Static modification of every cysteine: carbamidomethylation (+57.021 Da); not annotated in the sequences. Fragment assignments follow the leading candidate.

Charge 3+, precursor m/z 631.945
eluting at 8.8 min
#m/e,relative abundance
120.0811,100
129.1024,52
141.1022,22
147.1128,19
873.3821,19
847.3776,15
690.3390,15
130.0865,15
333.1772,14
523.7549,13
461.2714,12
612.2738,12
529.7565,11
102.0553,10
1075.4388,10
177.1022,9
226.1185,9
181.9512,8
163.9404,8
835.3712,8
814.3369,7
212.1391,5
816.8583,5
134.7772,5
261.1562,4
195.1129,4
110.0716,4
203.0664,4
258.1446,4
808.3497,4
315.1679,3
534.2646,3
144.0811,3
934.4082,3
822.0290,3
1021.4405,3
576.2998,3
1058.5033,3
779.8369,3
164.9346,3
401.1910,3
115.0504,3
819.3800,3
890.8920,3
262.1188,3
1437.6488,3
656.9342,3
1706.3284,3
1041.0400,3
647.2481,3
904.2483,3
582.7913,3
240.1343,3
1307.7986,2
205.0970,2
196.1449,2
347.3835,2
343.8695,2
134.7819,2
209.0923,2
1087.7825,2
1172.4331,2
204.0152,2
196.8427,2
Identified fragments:
immonium E 102.0553
b2 115.0504
immonium F 120.0811
y1-H2O 129.1024
y1-NH3 130.0865
y1 147.1128
internal GF-CO 177.1022
internal DS 203.0664
internal GF 205.0970
y2-H2O 258.1446
b3 262.1188
y3-H2O 315.1679
y3 333.1772
y7-H2O^2 401.1910
y4 461.2714
y5 576.2998
y6 690.3390
y14-NH3^2 779.8369
y15-NH3^2 808.3497
y15^2 816.8583
y7 819.3800
b9 873.3821
y8 934.4082
y9 1021.4405
b11 1075.4388
Best match: GGFGPRDADSDENDKGEK
P(correct): 99%
PTMs: none
Formula: C76H116N24O33
Theoretical neutral mass: 1892.8137 Da
Measured neutral mass: 1892.813 Da
Stretches of unproven order: G4-D9, G16-E17

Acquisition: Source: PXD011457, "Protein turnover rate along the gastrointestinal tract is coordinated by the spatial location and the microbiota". The specimen is from Mus musculus. Digested with trypsin. Fragmented using HCD.